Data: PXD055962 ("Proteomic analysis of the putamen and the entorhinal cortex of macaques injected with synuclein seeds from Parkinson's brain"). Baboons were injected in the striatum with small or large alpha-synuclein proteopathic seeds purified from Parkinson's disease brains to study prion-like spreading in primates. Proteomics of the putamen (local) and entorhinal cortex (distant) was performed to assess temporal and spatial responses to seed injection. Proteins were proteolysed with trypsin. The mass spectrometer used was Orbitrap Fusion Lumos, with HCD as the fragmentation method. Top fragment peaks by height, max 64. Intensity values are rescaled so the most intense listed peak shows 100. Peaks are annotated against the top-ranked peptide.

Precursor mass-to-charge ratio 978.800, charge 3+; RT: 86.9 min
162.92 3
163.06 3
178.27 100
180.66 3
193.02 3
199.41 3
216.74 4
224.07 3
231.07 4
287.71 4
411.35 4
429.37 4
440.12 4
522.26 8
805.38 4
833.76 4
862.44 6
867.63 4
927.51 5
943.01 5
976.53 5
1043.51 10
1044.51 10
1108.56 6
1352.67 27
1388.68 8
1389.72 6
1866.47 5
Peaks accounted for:
m/z 1043.51: y9
m/z 522.26: y9++
m/z 1388.68: y12 +PTF
m/z 1044.51: y9 13C
Likeliest peptide: YLGDTSVEPDPLQMPTFPPDYGLPER 60%
Measured neutral mass: 2933.378 Da